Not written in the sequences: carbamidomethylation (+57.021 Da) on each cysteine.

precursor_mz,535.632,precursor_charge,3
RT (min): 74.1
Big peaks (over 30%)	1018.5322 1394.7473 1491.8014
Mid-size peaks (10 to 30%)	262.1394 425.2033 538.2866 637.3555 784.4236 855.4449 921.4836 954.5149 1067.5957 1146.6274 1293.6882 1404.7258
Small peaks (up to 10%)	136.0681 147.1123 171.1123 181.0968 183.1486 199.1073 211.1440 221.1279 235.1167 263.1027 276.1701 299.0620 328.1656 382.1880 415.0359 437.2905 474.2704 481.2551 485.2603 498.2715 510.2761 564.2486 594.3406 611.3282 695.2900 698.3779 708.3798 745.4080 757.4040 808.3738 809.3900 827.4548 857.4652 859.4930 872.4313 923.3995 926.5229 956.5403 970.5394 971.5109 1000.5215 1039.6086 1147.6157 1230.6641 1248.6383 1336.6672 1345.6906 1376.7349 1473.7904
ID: IPTFKPHFVLYDK
Estimated probability: 0.99
Modified residues: none | Calculated monoisotopic mass: 1603.8762 Da | Cleavages seen: 12 of 12 | From protein: DM10 domain-containing protein (g.18644, A0A1B6FPJ2) | Protein positions: 77-89 | Precursor neutral mass: 1603.874 Da
Peak labels:
1018.5322 → y8
1491.8014 → y12
1394.7473 → y11
1293.6882 → y10
784.4236 → y6
1146.6274 → y9
921.4836 → y7
538.2866 → y4
262.1394 → y2
1067.5957 → b9
637.3555 → y5
425.2033 → y3
147.1123 → y1
594.3406 → internal PHFVL
171.1123 → internal PT-CO
276.1701 → internal FK
199.1073 → internal PT
757.4040 → internal PHFVLY
183.1486 → a2
235.1167 → internal PH
481.2551 → internal PHFV
1000.5215 → y8-H2O
211.1440 → b2
708.3798 → internal PTFKPH
474.2704 → internal PTFK
181.0968 → internal PT-H2O
1039.6086 → a9
382.1880 → internal PHF
1376.7349 → y11-H2O
1473.7904 → y12-H2O

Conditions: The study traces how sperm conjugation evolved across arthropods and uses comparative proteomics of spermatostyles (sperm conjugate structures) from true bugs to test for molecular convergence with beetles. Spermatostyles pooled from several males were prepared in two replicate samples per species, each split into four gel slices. The sample: organism: Cuerna striata; material: spermatostyles (pooled from several males); extract: SDS-PAGE gel slice, in-gel tryptic digest; fraction: gel slice 3. The proteins underwent trypsin digestion. The experiment used Orbitrap Fusion Lumos as its mass spectrometer.